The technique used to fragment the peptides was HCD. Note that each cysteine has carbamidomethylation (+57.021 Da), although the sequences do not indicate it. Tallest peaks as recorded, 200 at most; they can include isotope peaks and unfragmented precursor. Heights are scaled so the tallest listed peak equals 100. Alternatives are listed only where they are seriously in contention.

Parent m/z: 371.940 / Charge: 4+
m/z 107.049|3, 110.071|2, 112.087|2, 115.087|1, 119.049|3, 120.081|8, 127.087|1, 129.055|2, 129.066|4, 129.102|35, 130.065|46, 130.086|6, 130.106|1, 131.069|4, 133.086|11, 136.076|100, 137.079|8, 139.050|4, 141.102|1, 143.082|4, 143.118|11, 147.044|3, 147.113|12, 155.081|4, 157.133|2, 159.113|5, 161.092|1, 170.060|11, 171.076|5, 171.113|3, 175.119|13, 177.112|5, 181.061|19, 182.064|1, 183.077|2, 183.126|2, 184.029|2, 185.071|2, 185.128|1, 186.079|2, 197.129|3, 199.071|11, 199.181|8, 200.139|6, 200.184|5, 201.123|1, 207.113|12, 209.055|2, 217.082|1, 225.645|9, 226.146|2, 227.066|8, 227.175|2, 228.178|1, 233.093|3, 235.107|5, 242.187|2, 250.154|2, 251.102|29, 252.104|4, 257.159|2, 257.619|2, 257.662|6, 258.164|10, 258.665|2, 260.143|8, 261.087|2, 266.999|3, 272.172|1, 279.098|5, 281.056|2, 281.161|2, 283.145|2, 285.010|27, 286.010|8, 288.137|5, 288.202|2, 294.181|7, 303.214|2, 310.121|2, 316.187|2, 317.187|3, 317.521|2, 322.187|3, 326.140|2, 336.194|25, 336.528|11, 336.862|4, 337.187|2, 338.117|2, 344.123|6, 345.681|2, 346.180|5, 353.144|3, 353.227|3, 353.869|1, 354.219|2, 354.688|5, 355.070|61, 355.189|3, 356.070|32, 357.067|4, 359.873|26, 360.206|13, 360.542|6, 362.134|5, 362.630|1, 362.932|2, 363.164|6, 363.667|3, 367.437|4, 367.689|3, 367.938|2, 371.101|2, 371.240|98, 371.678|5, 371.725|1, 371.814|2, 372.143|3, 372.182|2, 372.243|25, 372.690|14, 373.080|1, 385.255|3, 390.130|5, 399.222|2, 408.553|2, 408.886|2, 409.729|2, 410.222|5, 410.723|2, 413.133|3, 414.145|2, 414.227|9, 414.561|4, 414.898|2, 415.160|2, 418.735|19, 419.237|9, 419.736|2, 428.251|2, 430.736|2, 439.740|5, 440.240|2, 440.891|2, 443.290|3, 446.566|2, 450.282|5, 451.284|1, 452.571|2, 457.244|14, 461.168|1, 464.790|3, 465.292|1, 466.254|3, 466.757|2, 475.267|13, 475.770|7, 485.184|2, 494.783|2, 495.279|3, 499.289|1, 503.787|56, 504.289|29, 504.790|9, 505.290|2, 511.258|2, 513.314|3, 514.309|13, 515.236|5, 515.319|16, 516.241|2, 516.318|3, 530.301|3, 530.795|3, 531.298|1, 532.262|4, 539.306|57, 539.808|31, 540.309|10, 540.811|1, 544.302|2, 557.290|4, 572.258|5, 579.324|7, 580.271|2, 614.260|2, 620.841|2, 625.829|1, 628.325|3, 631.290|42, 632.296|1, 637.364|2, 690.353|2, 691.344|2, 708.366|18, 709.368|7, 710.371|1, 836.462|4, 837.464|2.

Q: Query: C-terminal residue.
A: K (lysine).

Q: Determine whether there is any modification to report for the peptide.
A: No.

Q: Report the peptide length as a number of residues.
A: 12 amino acid residues.

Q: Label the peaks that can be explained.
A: {"147.11": "y1 +K", "303.21": "y2 +R", "450.28": "y3 +F", "225.65": "y3^2+", "579.32": "y4 +E", "708.37": "y5 +E", "354.69": "y5^2+", "836.46": "y6 +K", "418.74": "y6^2+", "317.19": "y7^3+ +L", "503.79": "y8^2+ +G", "336.19": "y8^3+", "539.31": "y9^2+ +A", "359.87": "y9^3+", "620.84": "y10^2+ +Y", "414.23": "y10^3+", "452.57": "y11^3+ +D", "129.10": "y1-18", "130.09": "y1-17", "281.16": "y4-18^2+", "690.35": "y5-18", "691.34": "y5-17", "345.68": "y5-18^2+", "409.73": "y6-18^2+", "410.22": "y6-17^2+", "494.78": "y8-18^2+", "495.28": "y8-17^2+", "530.30": "y9-18^2+", "530.80": "y9-17^2+", "227.07": "b2-18", "390.13": "b3-18", "461.17": "b4-18", "217.08": "a2", "367.44": "parent-18^4+", "129.07": "int. AG", "143.12": "int. GL-28", "171.11": "int. GL", "207.11": "int. YA-28", "235.11": "int. YA", "242.19": "int. LK", "251.10": "int. DY-28", "279.10": "int. DY", "428.25": "int. GLKE", "112.09": "imm(R-17)", "120.08": "imm(F)", "136.08": "imm(Y)", "130.11": "y1-18 iso1", "137.08": "imm(Y) iso1", "226.15": "y3^2+ iso1", "252.10": "int. DY-28 iso1", "317.52": "y7^3+ iso1", "336.53": "y8^3+ iso1", "336.86": "y8^3+ iso2", "355.19": "y5^2+ iso1", "360.21": "y9^3+ iso1", "360.54": "y9^3+ iso2", "367.69": "parent-18^4+ iso1", "367.94": "parent-18^4+ iso2", "410.72": "y6-17^2+ iso1", "414.56": "y10^3+ iso1", "414.90": "y10^3+ iso2", "419.24": "y6^2+ iso1", "419.74": "y6^2+ iso2", "451.28": "y3 iso1", "504.29": "y8^2+ iso1", "504.79": "y8^2+ iso2", "505.29": "y8^2+ iso3", "531.30": "y9-17^2+ iso1", "539.81": "y9^2+ iso1", "540.31": "y9^2+ iso2", "540.81": "y9^2+ iso3", "709.37": "y5 iso1", "710.37": "y5 iso2", "837.46": "y6 iso1"}

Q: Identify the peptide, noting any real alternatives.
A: {"EDYAGLKEEFRK": 0.99}

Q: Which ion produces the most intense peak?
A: m/z 136.076, ion imm(Y), the immonium ion of tyrosine.

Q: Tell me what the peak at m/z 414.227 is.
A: The signal at m/z 414.227 corresponds to y10^3+, namely the last 10 residues (YAGLKEEFRK), charge 3+.

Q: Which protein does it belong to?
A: Glutathione S-transferase omega-1 (GSTO1, P78417), residues 137 to 148.